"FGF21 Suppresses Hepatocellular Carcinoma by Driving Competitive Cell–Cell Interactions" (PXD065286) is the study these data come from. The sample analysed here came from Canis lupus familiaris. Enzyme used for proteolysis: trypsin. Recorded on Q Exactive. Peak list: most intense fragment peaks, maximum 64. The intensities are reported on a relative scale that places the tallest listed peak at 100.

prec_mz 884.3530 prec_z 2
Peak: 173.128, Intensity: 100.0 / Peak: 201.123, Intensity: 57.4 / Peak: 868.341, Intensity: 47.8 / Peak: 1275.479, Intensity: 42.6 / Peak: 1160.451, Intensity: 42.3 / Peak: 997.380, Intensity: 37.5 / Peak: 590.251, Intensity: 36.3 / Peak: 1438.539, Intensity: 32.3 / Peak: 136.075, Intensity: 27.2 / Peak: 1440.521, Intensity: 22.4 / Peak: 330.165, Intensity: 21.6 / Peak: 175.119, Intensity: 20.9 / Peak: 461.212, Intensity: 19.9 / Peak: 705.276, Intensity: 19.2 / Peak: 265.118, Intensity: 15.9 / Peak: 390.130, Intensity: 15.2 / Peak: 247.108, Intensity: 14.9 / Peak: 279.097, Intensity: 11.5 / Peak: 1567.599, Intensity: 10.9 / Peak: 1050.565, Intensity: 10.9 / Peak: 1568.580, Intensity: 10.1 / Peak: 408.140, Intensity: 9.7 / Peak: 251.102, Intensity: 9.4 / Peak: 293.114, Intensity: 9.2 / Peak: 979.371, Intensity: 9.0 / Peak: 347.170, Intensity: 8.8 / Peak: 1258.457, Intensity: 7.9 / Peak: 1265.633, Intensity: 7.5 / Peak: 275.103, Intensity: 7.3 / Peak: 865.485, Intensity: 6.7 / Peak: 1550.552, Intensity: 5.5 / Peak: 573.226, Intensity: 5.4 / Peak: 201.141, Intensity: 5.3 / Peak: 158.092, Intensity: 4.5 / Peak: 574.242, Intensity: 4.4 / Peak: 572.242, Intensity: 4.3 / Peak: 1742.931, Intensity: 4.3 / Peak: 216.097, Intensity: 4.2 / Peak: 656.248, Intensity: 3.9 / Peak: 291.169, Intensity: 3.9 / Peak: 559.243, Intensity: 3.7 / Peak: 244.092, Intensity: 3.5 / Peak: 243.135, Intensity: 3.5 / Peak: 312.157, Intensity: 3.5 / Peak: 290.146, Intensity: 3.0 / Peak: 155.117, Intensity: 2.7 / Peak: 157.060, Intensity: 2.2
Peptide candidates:
  SLEYDYEYDENGDR (prob. 99%)
Modifications: none | Elemental formula: C75H102N18O32 | Error: +0.4 ppm | Protein: mitogen-activated protein kinase kinase kinase (MAP3K5, A0A8C0M897) | Residues: 662-675 | Measured neutral mass: 1766.691 Da | Termini: one end was not made by the enzyme
Peak assignments: 136.075: imm(Y); 158.092: y1-NH3; 173.128: a2; 175.119: y1; 201.123: b2; 216.097: int. EN-CO; 243.135: int. LE; 244.092: int. EN; 251.102: int. YD-CO; 265.118: int. EY-CO; 275.103: int. EY-H2O; 279.097: int. YD; 290.146: y2; 293.114: int. EY; 312.157: b3-H2O; 330.165: b3; 347.170: y3; 390.130: int. EYD-H2O; 408.140: int. EYD; 461.212: y4; 572.242: y5-H2O; 573.226: y5-NH3; 590.251: y5; 705.276: y6; 868.341: y7; 979.371: y8-H2O; 997.380: y8; 1160.451: y9; 1258.457: y10-NH3; 1275.479: y10; 1438.539: y11; 1550.552: y12-NH3; 1567.599: y12